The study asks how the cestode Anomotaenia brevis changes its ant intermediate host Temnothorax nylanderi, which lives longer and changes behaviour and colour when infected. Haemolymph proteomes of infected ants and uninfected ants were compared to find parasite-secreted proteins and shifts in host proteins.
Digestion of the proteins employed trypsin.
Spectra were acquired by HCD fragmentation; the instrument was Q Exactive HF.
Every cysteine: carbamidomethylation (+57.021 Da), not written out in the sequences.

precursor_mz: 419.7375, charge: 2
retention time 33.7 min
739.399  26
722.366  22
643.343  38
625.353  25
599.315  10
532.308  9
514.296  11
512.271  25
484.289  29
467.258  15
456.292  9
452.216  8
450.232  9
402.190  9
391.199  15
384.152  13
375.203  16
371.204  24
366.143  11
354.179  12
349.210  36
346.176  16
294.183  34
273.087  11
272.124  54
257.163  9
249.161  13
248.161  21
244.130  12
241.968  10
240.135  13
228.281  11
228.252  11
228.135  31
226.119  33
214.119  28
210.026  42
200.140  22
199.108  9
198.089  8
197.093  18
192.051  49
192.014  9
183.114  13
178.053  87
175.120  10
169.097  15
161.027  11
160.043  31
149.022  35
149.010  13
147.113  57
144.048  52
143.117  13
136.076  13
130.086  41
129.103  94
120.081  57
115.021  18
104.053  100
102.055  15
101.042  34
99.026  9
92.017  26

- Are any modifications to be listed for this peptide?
  None to report.

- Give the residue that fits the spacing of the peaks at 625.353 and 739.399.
  gap=114.046; residue=asparagine (N); residue mass=114.043

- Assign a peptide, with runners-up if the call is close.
  - VNIYTTK	99%

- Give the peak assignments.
  129.103 [y1-H2O+], 147.113 [y1+], 130.086 [y1-NH3+], 349.210 [y3+], 214.119 [b2+], 739.399 [y6+], 625.353 [y5+], 512.271 [y4+], 722.366 [y6-NH3+], 248.161 [y2+], 197.093 [b2-NH3+], 136.076 [imm. Y]

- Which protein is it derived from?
  Esterase FE4-like (LOC112458536, A0A6J1Q8H6, Temnothorax curvispinosus), residues 7 to 13 (not unique: other genes encoding it, 1).

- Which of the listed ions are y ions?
  y1, y2, y3, y4, y5 and y6.